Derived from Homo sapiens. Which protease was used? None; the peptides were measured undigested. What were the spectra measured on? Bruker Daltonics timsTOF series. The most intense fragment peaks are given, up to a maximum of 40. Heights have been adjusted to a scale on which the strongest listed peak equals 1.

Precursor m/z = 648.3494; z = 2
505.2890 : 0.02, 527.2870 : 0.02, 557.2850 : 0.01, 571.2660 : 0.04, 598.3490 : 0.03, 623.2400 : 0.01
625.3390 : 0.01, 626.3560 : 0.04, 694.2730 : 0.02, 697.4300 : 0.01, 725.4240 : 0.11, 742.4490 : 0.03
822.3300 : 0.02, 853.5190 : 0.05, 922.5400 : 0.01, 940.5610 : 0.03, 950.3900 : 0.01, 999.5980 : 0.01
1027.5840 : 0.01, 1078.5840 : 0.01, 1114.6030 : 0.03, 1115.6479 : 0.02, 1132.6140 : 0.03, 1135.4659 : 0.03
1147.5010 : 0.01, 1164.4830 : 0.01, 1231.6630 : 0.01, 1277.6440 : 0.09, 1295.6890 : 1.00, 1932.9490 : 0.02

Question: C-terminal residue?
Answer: Tyrosine, written Y.

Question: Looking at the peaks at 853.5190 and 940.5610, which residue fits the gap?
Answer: A residue mass of 87.0320, that of serine (S), matches the observed gap of 87.0420.

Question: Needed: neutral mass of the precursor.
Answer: Evaluating 2 × (m/z − 1.00728) gives 1294.684 Da.

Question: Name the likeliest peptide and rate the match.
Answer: RQLEVVKSSSY
ID confidence: almost certain

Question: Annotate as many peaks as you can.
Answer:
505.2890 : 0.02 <b9-H2O^2+>, 527.2870 : 0.02 <b4>, 557.2850 : 0.01 <none>, 571.2660 : 0.04 <y5>, 598.3490 : 0.03 <none>, 623.2400 : 0.01 <none>
625.3390 : 0.01 <none>, 626.3560 : 0.04 <b5>, 694.2730 : 0.02 <none>, 697.4300 : 0.01 <a6>, 725.4240 : 0.11 <b6>, 742.4490 : 0.03 <none>
822.3300 : 0.02 <none>, 853.5190 : 0.05 <b7>, 922.5400 : 0.01 <b8-H2O>, 940.5610 : 0.03 <b8>, 950.3900 : 0.01 <none>, 999.5980 : 0.01 <a9>
1027.5840 : 0.01 <b9>, 1078.5840 : 0.01 <none>, 1114.6030 : 0.03 <b10>, 1115.6479 : 0.02 <none>, 1132.6140 : 0.03 <none>, 1135.4659 : 0.03 <none>
1147.5010 : 0.01 <none>, 1164.4830 : 0.01 <none>, 1231.6630 : 0.01 <none>, 1277.6440 : 0.09 <none>, 1295.6890 : 1.00 <prec>, 1932.9490 : 0.02 <none>